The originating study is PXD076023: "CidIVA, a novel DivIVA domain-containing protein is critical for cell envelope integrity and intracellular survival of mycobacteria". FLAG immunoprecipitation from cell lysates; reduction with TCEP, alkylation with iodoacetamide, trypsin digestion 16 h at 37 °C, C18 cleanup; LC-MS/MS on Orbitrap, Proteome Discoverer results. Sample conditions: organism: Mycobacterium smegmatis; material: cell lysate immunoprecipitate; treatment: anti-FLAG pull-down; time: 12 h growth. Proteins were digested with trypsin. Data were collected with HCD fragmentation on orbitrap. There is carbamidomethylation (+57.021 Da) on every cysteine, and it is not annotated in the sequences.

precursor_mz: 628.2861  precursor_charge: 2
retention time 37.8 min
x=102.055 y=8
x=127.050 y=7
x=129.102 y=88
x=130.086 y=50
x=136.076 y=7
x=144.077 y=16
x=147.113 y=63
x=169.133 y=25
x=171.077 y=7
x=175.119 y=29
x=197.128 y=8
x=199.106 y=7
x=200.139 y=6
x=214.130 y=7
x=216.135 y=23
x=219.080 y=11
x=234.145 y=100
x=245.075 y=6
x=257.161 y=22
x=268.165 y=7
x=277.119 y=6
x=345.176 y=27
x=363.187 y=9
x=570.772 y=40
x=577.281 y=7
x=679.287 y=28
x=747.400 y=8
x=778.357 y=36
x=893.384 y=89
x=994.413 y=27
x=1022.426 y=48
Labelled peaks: 147.113 = y1 +K; 234.145 = y2 +S; 363.187 = y3 +Q(+0.98); 577.281 = y5 +VD; 570.772 = y9^2; 679.287 = b5; 778.357 = b6 +V; 893.384 = b7 +D; 1022.426 = b8 +Q(+0.98); 129.102 = y1-H2O; 130.086 = y1-NH3; 216.135 = y2-H2O; 345.176 = y3-H2O; 219.080 = a2; 245.075 = DQ(+0.98) internal; 277.119 = FE internal; 102.055 = immonium E
Putative peptide: DMRFEVDQ(+0.98)SK, secure, 99%
Mods: deamidation on Q8
Calculated mass: 1254.5551 Da
Precursor error: +2.1 ppm
Bond coverage: 6 of 9
Measured neutral mass: 1254.558 Da
Order taken from the database: M2-E5